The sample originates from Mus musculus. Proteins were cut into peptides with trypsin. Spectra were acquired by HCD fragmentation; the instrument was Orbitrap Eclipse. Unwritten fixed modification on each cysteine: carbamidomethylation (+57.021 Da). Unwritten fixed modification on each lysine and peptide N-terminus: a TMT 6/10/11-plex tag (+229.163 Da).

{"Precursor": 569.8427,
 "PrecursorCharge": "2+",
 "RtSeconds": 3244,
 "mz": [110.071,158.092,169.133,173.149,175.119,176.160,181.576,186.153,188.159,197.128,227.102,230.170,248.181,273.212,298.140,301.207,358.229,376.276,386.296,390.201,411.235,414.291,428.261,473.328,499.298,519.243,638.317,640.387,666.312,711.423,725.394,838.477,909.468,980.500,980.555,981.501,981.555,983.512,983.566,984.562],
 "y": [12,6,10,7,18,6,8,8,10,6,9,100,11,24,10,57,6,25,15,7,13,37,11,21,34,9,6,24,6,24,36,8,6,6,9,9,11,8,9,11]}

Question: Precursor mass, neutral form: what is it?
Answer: A neutral mass of 1137.671 Da follows from (m/z − 1.00728) × 2.

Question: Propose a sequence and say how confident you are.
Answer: AIPEAPVGR
Certainty: 0.99
Runners-up: nothing close

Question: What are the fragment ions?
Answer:
ion	m/z
y1	175.119
y4	428.261
y5	499.298
y7	725.394
y8	838.477
b1	301.207
b2	414.291
b4	640.387
b5	711.423
y1-NH3	158.092
y4-NH3	411.235
a1	273.212
a2	386.296
int(PV-CO)	169.133
int(PV)	197.128
int(PE)	227.102
int(PEA)	298.140
whole tag	230.170

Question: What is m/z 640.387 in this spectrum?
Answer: m/z 640.387 is assigned as b4, that is, the first 4 residues (AIPE), charge 1+.

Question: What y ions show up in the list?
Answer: y1, y4, y5, y7 and y8.

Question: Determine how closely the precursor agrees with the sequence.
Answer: Calculated m/z: 569.8427; error: 0.0 ppm.

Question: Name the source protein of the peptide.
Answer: Immunoglobulin superfamily member 8 (Igsf8, Q8R366), residues 203 to 211.